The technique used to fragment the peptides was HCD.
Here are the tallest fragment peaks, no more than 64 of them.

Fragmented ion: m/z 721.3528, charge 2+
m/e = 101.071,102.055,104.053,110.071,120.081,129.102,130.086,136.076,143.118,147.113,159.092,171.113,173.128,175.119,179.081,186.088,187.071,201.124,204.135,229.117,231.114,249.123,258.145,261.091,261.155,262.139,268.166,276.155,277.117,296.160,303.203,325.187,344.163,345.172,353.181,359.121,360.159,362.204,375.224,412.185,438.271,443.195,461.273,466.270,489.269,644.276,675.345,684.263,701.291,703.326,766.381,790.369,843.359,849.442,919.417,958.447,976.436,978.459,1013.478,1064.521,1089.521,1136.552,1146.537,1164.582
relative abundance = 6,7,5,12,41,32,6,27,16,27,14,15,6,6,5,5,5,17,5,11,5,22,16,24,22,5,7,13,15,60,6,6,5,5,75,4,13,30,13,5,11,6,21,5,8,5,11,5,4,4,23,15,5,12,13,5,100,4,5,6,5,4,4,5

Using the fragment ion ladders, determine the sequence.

The uncharged mass of the precursor at m/z 721.3528 (2+) is 1440.691 Da.

Beginning at water plus a proton (19.018), read the y ions from the C-terminus:
y1 147.113: +128.095 = K
y2 276.155: +129.042 = E
y3 375.224: +99.069 = V
y4 489.269: +114.045 = N
y5 675.345: +186.076 = W
y6 790.369: +115.024 = D
y7 919.417: +129.048 = E
y8 976.436: +57.019 = G
y9 1089.521: +113.085 = L/I
y10 1146.537: +57.016 = G
How far from the last y ion to MH+? 295.16 = an unassigned stretch

b-ion series, N-terminus onward, starting at 1.007 (a proton):
b? 296.160: +295.153 = an unassigned stretch
b? 353.181: +57.021 = G
b? 466.270: +113.089 = L/I

Together the steps give <gap 295.153>GLGEDWNVEK, with each open stretch written as its mass. I and L are not distinguished.

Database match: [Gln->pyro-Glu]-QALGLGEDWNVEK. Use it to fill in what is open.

295.153 = [Gln->pyro-Glu]-QAL (calculated 295.153)
Calculated mass 1440.689 Da; observed 1440.691 Da.

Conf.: 99%
Peaks accounted for:
ion	m/z
imm(Q)	101.071
imm(E)	102.055
y1-H2O	129.102
y1-NH3	130.086
int LG-CO	143.118
y1	147.113
imm(W)	159.092
int LG	171.113
int GE	187.071
int VE-CO	201.124
int VE	229.117
y2-H2O	258.145
a3	268.166
y2	276.155
b3	296.160
a4	325.187
b4	353.181
y3	375.224
a5	438.271
b5	466.270
y4	489.269
y5	675.345
y6	790.369
y7	919.417
y8	976.436
y9	1089.521
y10	1146.537